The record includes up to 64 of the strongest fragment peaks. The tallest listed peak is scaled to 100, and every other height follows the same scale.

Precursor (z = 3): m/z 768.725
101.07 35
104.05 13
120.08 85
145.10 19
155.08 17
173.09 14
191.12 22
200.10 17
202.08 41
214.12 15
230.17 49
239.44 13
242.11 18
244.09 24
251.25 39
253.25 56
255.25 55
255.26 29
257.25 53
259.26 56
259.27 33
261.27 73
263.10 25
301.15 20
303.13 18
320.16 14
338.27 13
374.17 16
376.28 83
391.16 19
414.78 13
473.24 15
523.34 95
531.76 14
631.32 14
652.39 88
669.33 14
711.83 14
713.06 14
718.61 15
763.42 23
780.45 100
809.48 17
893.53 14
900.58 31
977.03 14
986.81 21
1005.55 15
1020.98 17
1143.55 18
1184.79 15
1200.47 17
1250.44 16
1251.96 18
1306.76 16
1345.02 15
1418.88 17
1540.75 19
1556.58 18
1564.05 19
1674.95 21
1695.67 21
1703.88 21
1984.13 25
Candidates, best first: {"ATSNVFAMFDQAQIQEFK[TMT6plex]": 0.90}
Theoretical neutral mass: 2303.1459 Da; Bonds covered: 8 of 17; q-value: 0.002; Stretches of unproven order: A1-T2, S3-N4, F6-Q13
Fragment assignments: 101.07 = immonium Q | 104.05 = immonium M | 120.08 = immonium F | 145.10 = a2 | 155.08 = b2-H2O | 173.09 = b2 | 230.17 = tag ion | 242.11 = b3-H2O | 301.15 = internal SNV | 303.13 = internal TSN | 374.17 = b4 | 376.28 = y1 | 391.16 = internal FDQ | 473.24 = b5 | 523.34 = y2 | 652.39 = y3 | 763.42 = y4-NH3 | 780.45 = y4 | 893.53 = y5

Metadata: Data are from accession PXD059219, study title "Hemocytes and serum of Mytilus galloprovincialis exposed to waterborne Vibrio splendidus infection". organism=Mytilus galloprovincialis. Experimental condition: run type: fraction series; material: hemocytes; tmt mix: 5 control and 5 Vibrio splendidus infected pools; fraction: high pH fraction 6. Digest: trypsin. Analysis was carried out on LTQ Orbitrap Elite.